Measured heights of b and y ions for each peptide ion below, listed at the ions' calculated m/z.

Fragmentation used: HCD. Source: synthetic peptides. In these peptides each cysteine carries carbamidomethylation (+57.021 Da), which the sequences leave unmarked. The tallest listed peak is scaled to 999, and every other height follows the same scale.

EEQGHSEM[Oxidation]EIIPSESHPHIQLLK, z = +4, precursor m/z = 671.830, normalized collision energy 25
147.113, 5 "y1"; 259.092, 4 "b2"; 424.771, 6 "y7^2+"; 462.589, 179 "y12^3+"; 472.674, 4 "b8^2+"; 500.284, 26 "y13^3+"; 536.817, 5 "y9^2+"; 537.196, 98 "b9^2+"; 593.738, 95 "b10^2+"; 630.005, 7 "y16^3+"
644.854, 25 "y11^2+"; 650.280, 25 "b11^2+"; 693.380, 999 "y12^2+"; 749.922, 236 "y13^2+"; 766.723, 25 "y20^3+"; 797.306, 5 "b7"; 806.464, 24 "y14^2+"; 809.409, 46 "y21^3+"; 848.535, 38 "y7"; 870.986, 16 "y15^2+"
1073.384, 43 "b9"; 1186.468, 59 "b10"; 1299.552, 14 "b11"

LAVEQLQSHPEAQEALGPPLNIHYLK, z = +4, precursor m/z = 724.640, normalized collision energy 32
147.113, 97 "y1"; 185.128, 619 "b2"; 260.197, 75 "y2"; 284.197, 140 "b3"; 413.239, 73 "b4"; 422.252, 30 "y11^3+"; 423.260, 103 "y3"; 499.295, 96 "y8^2+"; 503.769, 6 "b9^2+"; 541.298, 70 "b5"
547.821, 999 "y9^2+"; 560.319, 162 "y4"; 576.332, 324 "y10^2+"; 598.325, 17 "y16^3+"; 632.874, 48 "y11^2+"; 652.336, 59 "b12^2+"; 654.382, 45 "b6"; 668.393, 9 "y12^2+"; 673.403, 70 "y5"; 716.365, 117 "b13^2+"
732.914, 6 "y13^2+"; 780.886, 192 "b14^2+"; 782.441, 28 "b7"; 787.446, 124 "y6"; 816.405, 83 "b15^2+"; 828.440, 9 "y22^3+"; 869.473, 11 "b8"; 871.454, 11 "y23^3+"; 872.947, 8 "b16^2+"; 900.530, 71 "y7"
945.510, 26 "y17^2+"; 997.583, 483 "y8"; 1006.532, 54 "b9"; 1014.039, 8 "y18^2+"; 1057.555, 10 "y19^2+"; 1094.636, 400 "y9"; 1121.584, 21 "y20^2+"; 1151.657, 379 "y10"; 1178.126, 14 "y21^2+"; 1232.627, 14 "b11"
1264.741, 79 "y11"; 1303.664, 22 "b12"; 1335.778, 28 "y12"; 1464.821, 12 "y13"; 1560.765, 20 "b14"; 1631.802, 14 "b15"

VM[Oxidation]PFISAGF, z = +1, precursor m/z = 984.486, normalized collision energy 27
166.086, 120 "y1"; 223.108, 19 "y2"; 247.111, 324 "b2"; 294.145, 21 "y3"; 344.164, 12 "b3"; 381.177, 38 "y4"; 491.232, 384 "b4"; 494.261, 84 "y5"; 604.316, 378 "b5"; 641.329, 15 "y6"
691.348, 75 "b6"; 738.382, 999 "y7"; 762.385, 129 "b7"; 819.407, 61 "b8"; 885.417, 20 "y8"